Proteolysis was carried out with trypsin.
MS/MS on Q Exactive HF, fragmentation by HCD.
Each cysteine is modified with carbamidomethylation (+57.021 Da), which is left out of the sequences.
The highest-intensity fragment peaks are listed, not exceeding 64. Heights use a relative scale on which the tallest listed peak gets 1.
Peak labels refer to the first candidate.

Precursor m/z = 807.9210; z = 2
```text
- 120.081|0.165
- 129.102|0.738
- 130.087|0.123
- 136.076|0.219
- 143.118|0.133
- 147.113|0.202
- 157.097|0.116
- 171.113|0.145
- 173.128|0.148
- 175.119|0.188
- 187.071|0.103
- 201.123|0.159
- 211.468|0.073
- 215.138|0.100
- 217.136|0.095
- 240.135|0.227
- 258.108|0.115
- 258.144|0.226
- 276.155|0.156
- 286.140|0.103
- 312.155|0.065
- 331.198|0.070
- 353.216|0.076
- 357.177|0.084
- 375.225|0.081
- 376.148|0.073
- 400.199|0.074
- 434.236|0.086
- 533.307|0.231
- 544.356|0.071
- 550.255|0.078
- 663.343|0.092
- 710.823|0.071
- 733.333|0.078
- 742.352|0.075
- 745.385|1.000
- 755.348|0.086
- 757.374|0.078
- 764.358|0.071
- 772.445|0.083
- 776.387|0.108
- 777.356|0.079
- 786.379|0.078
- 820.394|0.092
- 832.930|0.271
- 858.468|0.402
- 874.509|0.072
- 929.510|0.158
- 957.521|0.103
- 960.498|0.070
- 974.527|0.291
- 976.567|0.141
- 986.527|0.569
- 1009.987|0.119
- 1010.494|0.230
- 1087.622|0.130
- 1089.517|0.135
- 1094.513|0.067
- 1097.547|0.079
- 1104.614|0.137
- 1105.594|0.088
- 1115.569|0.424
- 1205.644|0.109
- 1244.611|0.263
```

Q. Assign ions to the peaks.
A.
ion	m/z
a2	143.118
b2	171.113
int. IS-CO	173.128
y1	175.119
int. EG	187.071
int. IS	201.123
b3-H2O	240.135
int. EGA	258.108
b3	258.144
int. PDV	312.155
b4-H2O	353.216
y4	434.236
y5	533.307
y7	745.385
b8	757.374
y8	858.468
y9	929.510
y10	986.527
y11	1115.569
y12	1244.611

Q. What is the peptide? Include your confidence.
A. GISLEEGALPDVSATR, 99%

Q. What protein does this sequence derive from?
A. Xin actin-binding repeat-containing protein 1 (Xirp1, O70373), residues 293 to 308.

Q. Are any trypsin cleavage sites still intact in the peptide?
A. Missed cleavages: none.